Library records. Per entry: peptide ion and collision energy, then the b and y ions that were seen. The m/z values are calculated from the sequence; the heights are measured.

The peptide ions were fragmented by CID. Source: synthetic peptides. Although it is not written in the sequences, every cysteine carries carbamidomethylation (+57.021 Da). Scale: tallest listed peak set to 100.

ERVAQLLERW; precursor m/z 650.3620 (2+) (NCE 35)
205.097 = 9.8 = y1; 286.151 = 4.9 = b2; 361.198 = 19.5 = y2; 385.219 = 4.9 = b3; 456.257 = 4.9 = b4; 490.241 = 7.3 = y3
548.317 = 100.0 = b9 2+; 584.315 = 12.2 = b5; 585.841 = 4.9 = y9 2+; 603.325 = 4.9 = y4; 697.399 = 14.6 = b6; 716.409 = 4.9 = y5
810.483 = 19.5 = b7; 844.468 = 4.9 = y6; 915.505 = 4.9 = y7; 939.526 = 31.7 = b8; 1014.573 = 9.8 = y8

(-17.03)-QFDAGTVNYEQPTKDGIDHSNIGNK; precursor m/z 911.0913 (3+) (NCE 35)
259.108 = 2.0 = b2; 318.177 = 3.0 = y3; 374.135 = 15.0 = b3; 385.201 = 7.0 = y7 2+; 431.261 = 3.0 = y4; 442.715 = 3.0 = y8 2+
445.172 = 15.0 = b4; 499.257 = 2.0 = y9 2+; 502.193 = 10.0 = b5; 527.767 = 27.0 = y10 2+; 545.304 = 3.0 = y5; 585.281 = 40.0 = y11 2+
603.241 = 11.0 = b6; 632.336 = 10.0 = y6; 649.328 = 5.0 = y12 2+; 699.852 = 3.0 = y13 2+; 702.309 = 3.0 = b7; 748.379 = 51.0 = y14 2+
769.395 = 21.0 = y7; 781.860 = 3.0 = b14 2+; 812.408 = 7.0 = y15 2+; 816.352 = 1.0 = b8; 839.373 = 2.0 = b15 2+; 867.884 = 9.0 = b16 2+
876.929 = 22.0 = y16 2+; 884.422 = 14.0 = y8; 958.461 = 34.0 = y17 2+; 979.416 = 12.0 = b9; 981.939 = 4.0 = b18 2+; 997.506 = 5.0 = y9
1015.482 = 100.0 = y18 2+; 1050.469 = 5.0 = b19 2+; 1054.528 = 13.0 = y10; 1065.016 = 57.0 = y19 2+; 1093.985 = 2.0 = b20 2+; 1108.458 = 3.0 = b10
1115.540 = 22.0 = y20 2+; 1144.051 = 38.0 = y21 2+; 1151.006 = 1.0 = b21 2+; 1169.555 = 5.0 = y11; 1179.570 = 6.0 = y22 2+; 1207.548 = 6.0 = b22 2+
1236.059 = 2.0 = b23 2+; 1236.517 = 4.0 = b11; 1293.081 = 2.0 = b24 2+; 1398.697 = 1.0 = y13; 1495.750 = 3.0 = y14; 1677.739 = 5.0 = b15
1962.872 = 1.0 = b18

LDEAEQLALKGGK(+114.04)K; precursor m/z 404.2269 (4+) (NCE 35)
130.422 = 3.0 = y2 3+; 147.113 = 1.0 = y1; 229.118 = 18.0 = b2; 272.508 = 5.0 = y7 3+; 310.203 = 16.0 = y8 3+; 316.198 = 18.0 = y5 2+
352.889 = 16.0 = y9 3+; 358.161 = 6.0 = b3; 372.740 = 36.0 = y6 2+; 389.251 = 5.0 = y2; 395.903 = 36.0 = y10 3+; 408.259 = 11.0 = y7 2+
419.582 = 5.0 = y11 3+; 429.198 = 17.0 = b4; 446.272 = 4.0 = y3; 462.596 = 5.0 = y12 3+; 464.801 = 100.0 = y8 2+; 489.932 = 2.0 = b13 3+
500.939 = 53.0 = y13 3+; 503.294 = 21.0 = y4; 528.830 = 32.0 = y9 2+; 556.303 = 1.0 = b10 2+; 558.241 = 17.0 = b5; 584.814 = 2.0 = b11 2+
593.351 = 5.0 = y10 2+; 628.870 = 9.0 = y11 2+; 631.389 = 6.0 = y5; 686.299 = 30.0 = b6; 799.383 = 3.0 = b7

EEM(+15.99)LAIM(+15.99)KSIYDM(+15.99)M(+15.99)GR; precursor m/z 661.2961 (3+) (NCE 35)
232.140 = 1.2 = y2; 259.092 = 2.4 = b2; 263.609 = 2.4 = y4 2+; 321.123 = 2.4 = y5 2+; 379.176 = 3.5 = y3; 402.654 = 31.8 = y6 2+
406.128 = 1.2 = b3; 459.196 = 5.9 = y7 2+; 489.735 = 4.7 = b8 2+; 502.712 = 3.5 = y8 2+; 519.212 = 4.7 = b4; 526.211 = 10.6 = y4
533.251 = 7.1 = b9 2+; 566.760 = 14.1 = y9 2+; 589.793 = 8.2 = b10 2+; 590.249 = 15.3 = b5; 640.278 = 78.8 = y10 2+; 641.238 = 40.0 = y5
671.325 = 2.4 = b11 2+; 696.820 = 67.0 = y11 2+; 703.333 = 3.5 = b6; 728.839 = 3.5 = b12 2+; 732.338 = 49.4 = y12 2+; 788.880 = 24.7 = y13 2+
802.356 = 4.7 = b13 2+; 804.302 = 100.0 = y6; 850.369 = 8.2 = b7; 862.398 = 14.1 = y14 2+; 875.874 = 4.7 = b14 2+; 904.385 = 4.7 = b15 2+
917.386 = 8.2 = y7; 926.919 = 2.4 = y15 2+; 978.463 = 2.4 = b8; 1004.418 = 3.5 = y8; 1065.495 = 3.5 = b9; 1178.580 = 3.5 = b10

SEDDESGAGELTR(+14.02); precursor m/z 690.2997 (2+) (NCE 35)
217.082 = 7.0 = b2; 290.182 = 12.0 = y2; 332.109 = 9.0 = b3; 403.266 = 25.0 = y3; 447.136 = 17.0 = b4; 467.235 = 1.0 = y9 2+
524.749 = 1.0 = y10 2+; 532.309 = 12.0 = y4; 576.178 = 26.0 = b5; 582.262 = 22.0 = y11 2+; 589.330 = 100.0 = y5; 646.784 = 5.0 = y12 2+
660.367 = 24.0 = y6; 663.210 = 24.0 = b6; 717.389 = 71.0 = y7; 720.232 = 6.0 = b7; 791.269 = 30.0 = b8; 804.421 = 88.0 = y8
848.290 = 6.0 = b9; 933.464 = 25.0 = y9; 977.333 = 13.0 = b10; 1048.491 = 16.0 = y10; 1090.417 = 13.0 = b11; 1163.517 = 33.0 = y11
1191.465 = 8.0 = b12

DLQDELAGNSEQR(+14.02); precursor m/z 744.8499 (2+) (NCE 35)
229.118 = 1.0 = b2; 317.193 = 6.0 = y2; 357.177 = 4.0 = b3; 446.236 = 7.0 = y3; 472.204 = 4.0 = b4; 533.268 = 21.0 = y4
601.246 = 14.0 = b5; 630.794 = 19.0 = y11 2+; 647.311 = 16.0 = y5; 687.336 = 15.0 = y12 2+; 704.332 = 100.0 = y6; 714.330 = 36.0 = b6
775.369 = 56.0 = y7; 785.368 = 60.0 = b7; 842.389 = 13.0 = b8; 888.453 = 20.0 = y8; 956.432 = 12.0 = b9; 1017.496 = 6.0 = y9
1043.464 = 6.0 = b10; 1132.523 = 11.0 = y10; 1172.507 = 4.0 = b11; 1300.565 = 5.0 = b12

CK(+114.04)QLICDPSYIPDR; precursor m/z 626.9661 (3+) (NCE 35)
290.146 = 1.0 = y2; 322.663 = 1.0 = b4 2+; 332.177 = 1.0 = y5 2+; 375.693 = 1.0 = y6 2+; 379.205 = 8.0 = b5 2+; 387.199 = 71.0 = y3
403.176 = 11.0 = b2; 424.219 = 100.0 = y7 2+; 459.220 = 23.0 = b6 2+; 481.733 = 27.0 = y8 2+; 500.283 = 39.0 = y4; 516.734 = 77.0 = b7 2+
531.234 = 7.0 = b3; 561.748 = 50.0 = y9 2+; 565.260 = 10.0 = b8 2+; 608.776 = 31.0 = b9 2+; 618.290 = 14.0 = y10 2+; 644.318 = 15.0 = b4
663.346 = 34.0 = y5; 674.832 = 7.0 = y11 2+; 690.308 = 44.0 = b10 2+; 738.861 = 12.0 = y12 2+; 746.850 = 41.0 = b11 2+; 750.378 = 20.0 = y6
757.403 = 58.0 = b5; 795.376 = 2.0 = b12 2+; 847.431 = 70.0 = y7; 852.890 = 2.0 = b13 2+; 859.930 = 1.0 = y13 2+; 917.433 = 17.0 = b6
962.458 = 21.0 = y8; 1032.460 = 43.0 = b7; 1122.488 = 8.0 = y9

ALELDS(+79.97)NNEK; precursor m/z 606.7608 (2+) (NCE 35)
185.128 = 36.0 = b2; 276.155 = 21.0 = y2; 314.171 = 63.0 = b3; 336.123 = 4.0 = y5 2+; 390.198 = 26.0 = y3; 393.637 = 7.0 = y6 2+
427.255 = 39.0 = b4; 450.179 = 22.0 = y7 2+; 504.241 = 64.0 = y4; 514.700 = 95.0 = y8 2+; 542.282 = 77.0 = b5; 571.242 = 66.0 = y9 2+
671.240 = 39.0 = y5; 709.280 = 13.0 = b6; 786.267 = 86.0 = y6; 823.323 = 15.0 = b7; 899.351 = 100.0 = y7; 937.366 = 6.0 = b8
1028.393 = 29.0 = y8; 1066.409 = 25.0 = b9

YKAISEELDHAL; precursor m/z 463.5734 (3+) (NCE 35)
146.586 = 1.0 = b2 2+; 203.139 = 2.0 = y2; 284.658 = 22.0 = y5 2+; 292.166 = 11.0 = b2; 340.198 = 16.0 = y3; 346.684 = 21.0 = b6 2+
349.179 = 9.0 = y6 2+; 411.206 = 45.0 = b7 2+; 413.701 = 7.0 = y7 2+; 455.225 = 100.0 = y4; 457.217 = 49.0 = y8 2+; 476.287 = 19.0 = b4
525.261 = 1.0 = b9 2+; 549.277 = 10.0 = y10 2+; 563.319 = 8.0 = b5; 568.309 = 43.0 = y5; 593.791 = 2.0 = b10 2+; 613.325 = 4.0 = y11 2+
629.309 = 26.0 = b11 2+; 692.361 = 14.0 = b6; 697.352 = 28.0 = y6; 821.404 = 12.0 = b7; 826.394 = 2.0 = y7; 913.426 = 1.0 = y8

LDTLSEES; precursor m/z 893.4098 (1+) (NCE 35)
330.166 = 5.0 = b3; 443.250 = 4.0 = b4; 451.167 = 7.0 = y4; 530.282 = 6.0 = b5; 564.251 = 4.0 = y5; 659.325 = 32.0 = b6
665.299 = 8.0 = y6; 780.326 = 1.0 = y7; 788.367 = 100.0 = b7

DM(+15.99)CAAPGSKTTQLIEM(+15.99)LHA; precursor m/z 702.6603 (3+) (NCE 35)
263.070 = 3.0 = b2; 423.100 = 3.0 = b3; 485.755 = 1.0 = y8 2+; 487.233 = 2.0 = y4; 494.137 = 5.0 = b4; 565.174 = 17.0 = b5
568.739 = 2.0 = b11 2+; 586.803 = 2.0 = y10 2+; 616.276 = 10.0 = y5; 632.768 = 4.0 = b12 2+; 650.850 = 3.0 = y11 2+; 662.227 = 2.0 = b6
689.310 = 5.0 = b13 2+; 694.366 = 5.0 = y12 2+; 722.877 = 2.0 = y13 2+; 729.360 = 9.0 = y6; 745.853 = 3.0 = b14 2+; 771.403 = 100.0 = y14 2+
806.922 = 35.0 = y15 2+; 810.374 = 2.0 = b15 2+; 842.444 = 25.0 = y7; 883.892 = 1.0 = b16 2+; 922.456 = 39.0 = y17 2+; 940.434 = 3.0 = b17 2+
970.503 = 2.0 = y8

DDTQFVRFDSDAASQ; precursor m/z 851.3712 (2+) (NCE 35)
305.146 = 9.8 = y3; 332.109 = 5.9 = b3; 376.183 = 5.9 = y4; 460.167 = 3.9 = b4; 491.210 = 5.9 = y5; 548.257 = 7.8 = y10 2+
578.242 = 9.8 = y6; 606.270 = 2.0 = b10 2+; 607.236 = 7.8 = b5; 663.784 = 2.0 = b11 2+; 685.820 = 2.0 = y12 2+; 693.269 = 9.8 = y7
699.302 = 19.6 = b12 2+; 706.304 = 21.6 = b6; 734.821 = 96.1 = b13 2+; 736.344 = 17.7 = y13 2+; 778.337 = 100.0 = b14 2+; 793.858 = 5.9 = y14 2+
840.337 = 9.8 = y8; 862.405 = 17.7 = b7; 996.438 = 35.3 = y9; 1009.474 = 15.7 = b8; 1095.506 = 5.9 = y10; 1124.501 = 27.4 = b9
1211.533 = 13.7 = b10; 1242.575 = 5.9 = y11; 1326.560 = 19.6 = b11; 1370.634 = 5.9 = y12; 1397.597 = 37.3 = b12; 1468.634 = 72.6 = b13
1471.681 = 2.0 = y13; 1555.666 = 23.5 = b14